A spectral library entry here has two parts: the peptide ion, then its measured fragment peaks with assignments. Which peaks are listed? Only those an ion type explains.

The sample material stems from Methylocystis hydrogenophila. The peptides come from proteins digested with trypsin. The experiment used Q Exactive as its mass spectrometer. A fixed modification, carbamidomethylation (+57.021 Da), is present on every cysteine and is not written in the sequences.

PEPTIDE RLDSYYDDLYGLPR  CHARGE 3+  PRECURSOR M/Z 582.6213
136.076 100 imm. Y
1028.431 98 b8
605.341 97 y5
442.277 94 y4
635.314 47 b5
175.119 28 y1
255.145 25 y2-17
1141.515 22 b9
272.172 18 y2
798.378 15 b6
913.403 15 b7
718.426 11 y6
607.322 11 a5
948.479 10 y8
833.452 10 y7
472.252 10 b4
303.173 8 y5^2
279.098 7 YD internal
394.123 7 YDD internal
143.118 6 GL-28 internal
770.382 5 a6
1011.411 5 b8-17
231.061 5 DD internal
221.092 4 YG internal
158.092 4 y1-17
171.113 3 GL internal
1010.423 3 b8-18
How sure: 0.99

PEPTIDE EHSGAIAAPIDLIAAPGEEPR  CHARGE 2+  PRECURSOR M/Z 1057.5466
1377.739 100 y13
1519.810 44 y15
737.358 39 b8
1448.776 39 y14
684.331 30 y6
666.321 27 b7
595.284 24 b6
267.109 24 b2
482.199 22 b5
1847.997 18 y19
464.188 16 b5-18
826.408 16 y8
648.312 15 b7-18
1048.541 15 prec-18^2
1632.902 15 y16
577.273 14 b6-18
719.346 14 b8-18
1052.576 12 y10
755.367 12 y7
272.172 11 y2
1760.969 10 y18
1430.761 9 b15
249.098 9 b2-18
354.139 7 b3
939.482 7 y9
567.290 6 a6
1359.722 6 b14
393.151 6 b4-18
1167.599 5 y11
709.366 5 a8
1703.935 5 y17
175.119 5 y1
1288.686 4 b13
454.204 4 a5
1062.522 4 b11
411.163 3 b4
1175.609 2 b12
336.131 2 b3-18
1341.718 1 b14-18
353.156 1 HSGA internal
993.025 1 y20^2
401.214 1 y3
How sure: 0.99

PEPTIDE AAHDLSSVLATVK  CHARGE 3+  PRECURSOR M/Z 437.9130
531.350 100 y5
418.266 66 y4
147.113 38 y1
664.305 34 b7-18
110.072 33 imm. H
508.249 33 b5
395.167 32 b4
347.230 30 y3
129.102 26 y1-18
246.181 26 y2
682.314 24 b7
400.255 20 y4-18
763.374 19 b8-18
280.141 17 b3
366.177 17 HDL internal
595.284 16 b6
159.113 16 SV-28 internal
286.176 15 LAT internal
577.272 15 b6-18
130.087 15 y1-17
253.093 15 HD internal
185.165 14 VL-28 internal
185.129 12 LA internal
268.166 12 LAT-18 internal
630.418 12 y6
480.258 10 a5
157.133 10 LA-28 internal
781.383 10 b8
717.451 10 y7
266.178 7 y5^2
201.124 7 y4-17^2
513.338 7 y5-18
213.160 7 VL internal
209.103 6 AH internal
187.108 6 SV internal
332.658 6 b7-18^2
173.093 6 AT internal
324.131 6 AHD internal
385.244 5 VLAT internal
257.173 5 y5-18^2
How sure: 0.99